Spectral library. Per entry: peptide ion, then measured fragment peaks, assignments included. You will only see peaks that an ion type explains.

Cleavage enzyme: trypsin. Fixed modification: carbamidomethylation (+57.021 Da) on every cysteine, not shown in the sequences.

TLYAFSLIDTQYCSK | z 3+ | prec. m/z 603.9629
187.144,10000[a2] 136.076,5171[immonium Y] 901.370,4407[y7] 557.239,3992[y4] 394.176,3657[y3] 215.139,2448[b2] 786.346,2192[y6] 235.107,2098[internal YA]
207.113,2036[internal YA-CO] 234.145,1748[y2] 129.102,1543[y1-H2O] 1014.453,1526[y8] 883.366,1240[y7-H2O] 201.123,1091[internal SL] 378.201,1071[b3] 668.271,1071[y5-NH3]
147.113,1036[y1] 685.294,963[y5] 996.445,913[y8-H2O] 229.118,608[internal ID] 327.129,608[internal DTQ-H2O] 133.043,598[immonium C(cam)] 173.128,594[internal SL-CO] 130.086,520[y1-NH3]
345.140,479[internal DTQ] 665.330,458[b6-H2O] 219.112,451[internal AF] 778.412,450[b7-H2O] 1127.527,419[y9] 348.193,369[internal LYA]
Estimated confidence: 0.99